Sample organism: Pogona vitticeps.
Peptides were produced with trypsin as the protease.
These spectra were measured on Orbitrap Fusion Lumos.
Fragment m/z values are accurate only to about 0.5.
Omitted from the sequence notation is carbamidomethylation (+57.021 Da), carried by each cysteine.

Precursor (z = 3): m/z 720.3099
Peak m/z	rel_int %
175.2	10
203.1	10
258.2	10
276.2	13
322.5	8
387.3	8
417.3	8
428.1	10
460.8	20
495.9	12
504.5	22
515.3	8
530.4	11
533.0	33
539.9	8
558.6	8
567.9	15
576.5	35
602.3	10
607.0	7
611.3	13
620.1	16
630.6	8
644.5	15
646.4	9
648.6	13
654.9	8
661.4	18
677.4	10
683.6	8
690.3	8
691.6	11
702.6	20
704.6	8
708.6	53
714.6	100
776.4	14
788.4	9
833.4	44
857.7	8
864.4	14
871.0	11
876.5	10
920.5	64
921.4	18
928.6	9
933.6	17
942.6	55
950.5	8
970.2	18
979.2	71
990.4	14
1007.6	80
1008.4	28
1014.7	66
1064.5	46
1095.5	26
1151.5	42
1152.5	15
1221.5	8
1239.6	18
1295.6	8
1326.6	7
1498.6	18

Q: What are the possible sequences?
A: {"MASERDSSGSSGSSGDQKEEK": "secure, 99%"}

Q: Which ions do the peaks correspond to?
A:
175.2 a2
203.1 b2
258.2 y2-H2O or y4-H2O^2
276.2 y2
387.3 y3-H2O
417.3 y7^2
460.8 y8^2
495.9 b10-H2O^2
504.5 y9^2 or b10^2
515.3 y4-H2O
533.0 y10^2
567.9 b12-H2O^2 or y11-NH3^2
576.5 y11^2
620.1 y12^2 or b13^2
648.6 y13^2
654.9 b14-H2O^2
661.4 y5
690.3 b6
714.6 precursor-H2O^3
776.4 y6
833.4 y7
864.4 b8
871.0 y17^2
920.5 y8
933.6 b19-H2O^2
942.6 b19^2
979.2 y19^2
990.4 y9-NH3 or b10-H2O
1007.6 y9
1014.7 y20^2
1064.5 y10
1095.5 b11
1151.5 y11
1239.6 b13
1295.6 y13
1326.6 b14
1498.6 b16

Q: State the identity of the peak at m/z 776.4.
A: What appears at m/z 776.4 is y6, namely the last 6 residues (DQKEEK), charge 1+.

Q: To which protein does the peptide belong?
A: Stress-70 protein, mitochondrial (HSPA9, A0A6J0TP95), residues 649 to 669.